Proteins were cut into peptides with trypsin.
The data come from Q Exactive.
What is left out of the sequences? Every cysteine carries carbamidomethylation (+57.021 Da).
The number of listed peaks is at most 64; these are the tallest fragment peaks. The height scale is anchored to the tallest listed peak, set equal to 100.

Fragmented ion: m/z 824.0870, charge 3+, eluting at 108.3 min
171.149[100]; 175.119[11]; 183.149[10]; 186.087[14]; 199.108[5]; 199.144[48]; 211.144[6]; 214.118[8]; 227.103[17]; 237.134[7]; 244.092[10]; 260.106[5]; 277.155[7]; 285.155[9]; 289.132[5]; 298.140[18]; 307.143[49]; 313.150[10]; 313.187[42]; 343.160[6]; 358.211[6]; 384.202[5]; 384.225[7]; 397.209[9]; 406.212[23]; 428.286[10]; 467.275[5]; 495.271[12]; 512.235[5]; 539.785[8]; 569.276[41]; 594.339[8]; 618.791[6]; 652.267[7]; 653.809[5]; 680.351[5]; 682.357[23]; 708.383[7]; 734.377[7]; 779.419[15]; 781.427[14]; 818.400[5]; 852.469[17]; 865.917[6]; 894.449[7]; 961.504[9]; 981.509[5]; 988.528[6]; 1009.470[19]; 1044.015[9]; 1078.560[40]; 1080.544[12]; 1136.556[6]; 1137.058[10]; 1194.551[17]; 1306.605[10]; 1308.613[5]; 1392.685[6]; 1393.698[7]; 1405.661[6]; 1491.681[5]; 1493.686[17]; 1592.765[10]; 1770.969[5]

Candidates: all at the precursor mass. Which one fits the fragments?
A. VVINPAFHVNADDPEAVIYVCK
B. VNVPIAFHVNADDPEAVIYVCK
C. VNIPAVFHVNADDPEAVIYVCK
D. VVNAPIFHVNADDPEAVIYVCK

Choice D (VVNAPIFHVNADDPEAVIYVCK). Looking at matched b and y ions, we get 15 for A, 15 for B, 14 for C and 18 for D.

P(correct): 0.99
Assigned peaks: 307.143 [y2], 406.212 [y3], 569.276 [y4], 682.357 [y5], 781.427 [y6], 852.469 [y7], 981.509 [y8], 1078.560 [y9], 539.785 [y9++], 1308.613 [y11], 1493.686 [y13], 1592.765 [y14], 1044.015 [y18++], 1136.556 [y20++], 199.144 [b2], 313.187 [b3], 384.225 [b4], 1392.685 [b13], 289.132 [y2-H2O], 171.149 [a2], 183.149 [PI-CO internal], 186.087 [NA internal], 199.108 [PE-CO internal], 211.144 [PI internal], 214.118 [VN internal], 227.103 [PE internal], 237.134 [HV internal], 260.106 [VC internal], 277.155 [IY internal], 285.155 [VNA internal], 298.140 [PEA internal], 358.211 [PIF internal], 384.202 [FHV internal], 397.209 [PEAV internal], 495.271 [PIFH internal], 594.339 [PIFHV internal], 708.383 [PIFHVN internal], 1137.058 [y20++ isotope], 1393.698 [b13 isotope]